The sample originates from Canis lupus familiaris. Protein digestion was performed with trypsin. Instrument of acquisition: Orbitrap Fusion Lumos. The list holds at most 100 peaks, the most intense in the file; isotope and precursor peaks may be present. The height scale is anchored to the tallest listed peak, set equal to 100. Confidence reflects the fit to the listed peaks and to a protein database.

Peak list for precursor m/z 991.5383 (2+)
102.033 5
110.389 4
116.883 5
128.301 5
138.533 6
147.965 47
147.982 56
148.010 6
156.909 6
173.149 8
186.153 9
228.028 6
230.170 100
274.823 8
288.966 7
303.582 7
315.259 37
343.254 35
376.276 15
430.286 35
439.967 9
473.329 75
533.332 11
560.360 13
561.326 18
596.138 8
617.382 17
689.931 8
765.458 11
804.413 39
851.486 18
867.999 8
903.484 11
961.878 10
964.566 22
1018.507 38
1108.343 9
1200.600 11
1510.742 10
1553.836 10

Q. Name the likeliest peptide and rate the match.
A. [TMT6plex]-ISMQDVDLSFGSPK[TMT6plex] (confident, 99%)

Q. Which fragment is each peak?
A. [(230.170, "cleaved tag"), (473.329, "y_2+"), (804.413, "b_5+"), (1018.507, "b_7+"), (315.259, "a_1+"), (430.286, "b_2+"), (343.254, "b_1+"), (964.566, "y_7+"), (561.326, "b_3+"), (851.486, "y_6+"), (617.382, "y_4+"), (376.276, "y_1+"), (560.360, "y_3+"), (903.484, "b_6+"), (533.332, "a_3+")]

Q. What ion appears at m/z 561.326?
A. m/z 561.326, ion b_3+, the first 3 residues (ISM), charge 1+.